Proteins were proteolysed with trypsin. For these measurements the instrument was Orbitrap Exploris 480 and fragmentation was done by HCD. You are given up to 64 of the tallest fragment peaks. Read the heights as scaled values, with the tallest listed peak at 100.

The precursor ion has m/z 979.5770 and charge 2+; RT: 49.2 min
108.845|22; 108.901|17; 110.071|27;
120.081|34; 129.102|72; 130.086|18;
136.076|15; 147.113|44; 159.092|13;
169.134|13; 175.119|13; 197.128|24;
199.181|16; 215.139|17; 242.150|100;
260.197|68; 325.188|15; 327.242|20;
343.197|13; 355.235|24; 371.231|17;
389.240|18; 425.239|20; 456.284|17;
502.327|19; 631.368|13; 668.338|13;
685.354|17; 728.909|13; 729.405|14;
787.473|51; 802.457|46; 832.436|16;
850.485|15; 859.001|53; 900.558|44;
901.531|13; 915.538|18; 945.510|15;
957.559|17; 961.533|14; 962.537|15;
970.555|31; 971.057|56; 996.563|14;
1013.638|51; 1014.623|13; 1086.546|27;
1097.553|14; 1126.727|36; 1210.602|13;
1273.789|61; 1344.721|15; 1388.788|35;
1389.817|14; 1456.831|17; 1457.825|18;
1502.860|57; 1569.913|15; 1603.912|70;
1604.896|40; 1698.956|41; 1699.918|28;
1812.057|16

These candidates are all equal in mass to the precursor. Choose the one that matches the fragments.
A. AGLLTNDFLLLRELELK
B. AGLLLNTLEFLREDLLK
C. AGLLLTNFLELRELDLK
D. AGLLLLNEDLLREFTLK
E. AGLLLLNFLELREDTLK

(A)
A count of matched b and y ions gives 26 for A, 10 for B, 10 for C, 10 for D and 10 for E.

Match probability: 90%
Peaks accounted for: y1 147.113 | y2 260.197 | y3 389.240 | y4 502.327 | y5 631.368 | y6 787.473 | y7 900.558 | y8 1013.638 | y9 1126.727 | y10 1273.789 | y12 1502.860 | y13 1603.912 | y13²⁺ 802.457 | y14²⁺ 859.001 | y15²⁺ 915.538 | b3 242.150 | b4 355.235 | b5 456.284 | b7 685.354 | b8 832.436 | b9 945.510 | b13 1456.831 | b13²⁺ 728.909 | b14 1569.913 | b15 1698.956 | b16 1812.057 | y1-H2O 129.102 | y1-NH3 130.086 | y3-H2O 371.231 | y14-NH3²⁺ 850.485 | b7-NH3 668.338 | a4 327.242 | precursor-H2O²⁺ 970.555 | precursor-NH3²⁺ 971.057 | internal LT-H2O 197.128 | internal LT 215.139 | immonium F 120.081 | b13²⁺ iso1 729.405 | b13 iso1 1457.825